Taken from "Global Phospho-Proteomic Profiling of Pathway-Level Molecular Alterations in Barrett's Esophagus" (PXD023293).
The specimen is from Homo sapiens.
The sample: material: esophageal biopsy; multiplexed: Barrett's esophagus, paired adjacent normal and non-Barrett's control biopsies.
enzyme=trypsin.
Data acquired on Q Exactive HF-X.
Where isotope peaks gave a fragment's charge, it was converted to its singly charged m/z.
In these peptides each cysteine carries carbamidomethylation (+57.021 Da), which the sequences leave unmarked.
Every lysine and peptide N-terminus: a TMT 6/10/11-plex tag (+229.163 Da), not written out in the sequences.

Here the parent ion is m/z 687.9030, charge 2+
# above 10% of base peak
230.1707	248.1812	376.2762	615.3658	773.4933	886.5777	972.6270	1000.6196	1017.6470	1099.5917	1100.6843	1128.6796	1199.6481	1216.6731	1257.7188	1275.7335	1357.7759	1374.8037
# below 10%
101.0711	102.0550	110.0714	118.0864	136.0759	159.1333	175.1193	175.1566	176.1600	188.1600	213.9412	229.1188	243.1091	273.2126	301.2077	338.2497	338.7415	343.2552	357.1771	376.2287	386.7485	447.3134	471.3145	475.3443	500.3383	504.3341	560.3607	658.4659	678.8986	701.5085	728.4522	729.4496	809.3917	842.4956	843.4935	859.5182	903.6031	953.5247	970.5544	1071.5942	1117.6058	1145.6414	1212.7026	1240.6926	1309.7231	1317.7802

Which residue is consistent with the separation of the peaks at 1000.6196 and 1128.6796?
A gap of 128.0600 fits glutamine (Q), residue mass 128.0586.

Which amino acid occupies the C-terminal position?
V, valine.

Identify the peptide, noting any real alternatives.
  AKDINQEV (99%)

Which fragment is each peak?
773.49 b3, 1374.80 precursor, 1000.62 b5, 230.17 whole tag, 1128.68 b6, 1257.72 b7, 1100.68 a6, 972.63 a5, 886.58 b4, 1240.69 b7-NH3, 658.47 b2, 229.12 y2-H2O, 301.21 b1, 101.07 imm. Q, 678.90 precursor-H2O++, 118.09 y1, 273.21 a1, 357.18 y3-H2O, 102.06 imm. E